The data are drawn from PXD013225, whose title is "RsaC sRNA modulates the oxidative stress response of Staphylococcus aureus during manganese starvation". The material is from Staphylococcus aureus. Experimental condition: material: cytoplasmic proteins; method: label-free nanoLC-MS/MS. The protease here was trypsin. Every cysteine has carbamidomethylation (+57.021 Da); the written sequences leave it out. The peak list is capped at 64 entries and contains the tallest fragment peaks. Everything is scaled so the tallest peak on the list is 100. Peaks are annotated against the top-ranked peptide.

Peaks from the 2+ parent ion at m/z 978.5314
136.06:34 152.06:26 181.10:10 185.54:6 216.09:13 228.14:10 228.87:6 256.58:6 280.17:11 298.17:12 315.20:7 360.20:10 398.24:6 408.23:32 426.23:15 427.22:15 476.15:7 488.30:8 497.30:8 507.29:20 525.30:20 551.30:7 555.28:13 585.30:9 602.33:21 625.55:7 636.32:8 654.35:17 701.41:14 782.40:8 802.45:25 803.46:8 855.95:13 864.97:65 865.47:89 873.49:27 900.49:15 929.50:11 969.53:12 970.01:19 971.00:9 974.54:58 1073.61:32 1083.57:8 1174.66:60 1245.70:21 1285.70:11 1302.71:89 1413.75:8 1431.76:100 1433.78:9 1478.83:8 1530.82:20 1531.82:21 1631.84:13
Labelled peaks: 360.20 y3 +QGR | 488.30 y4 +K | 602.33 y5 +N | 701.41 y6 +V | 802.45 y7 +T | 873.49 y8 +A | 974.54 y9 +T | 1073.61 y10 +V | 1174.66 y11 +T | 1245.70 y12 +A | 1302.71 y13 +G | 1431.76 y14 +E | 1530.82 y15 +V | 864.97 y17++ +PT | 900.49 y18++ +A | 228.14 b3 +VGA | 426.23 b5 +PT | 525.30 b6 +V | 654.35 b7 +E | 782.40 b9 +GA | 1083.57 b12 +TVT | 585.30 y5-NH3 | 1285.70 y13-NH3 | 1413.75 y14-H2O | 855.95 y17-H2O++ | 408.23 b5-H2O | 507.29 b6-H2O | 398.24 a5 | 969.53 precursor-H2O++ | 970.01 precursor-NH3++ | 280.17 int PTV-H2O | 298.17 int PTV | 427.22 int PTVE | 555.28 int PTVEGA | 865.47 y17++ isotope | 1531.82 y15 isotope
Putative peptide: VGAPTVEGATVTATVNKQGR
Reliability: confident, 99%
Formula: C82H142N26O29
Monoisotopic mass: 1955.0436 Da
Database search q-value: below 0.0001
Protein's organism: Staphylococcus aureus
Precursor neutral mass: 1955.048 Da
Order not shown by the fragments: V1-G2, P4-T5, Q18-R20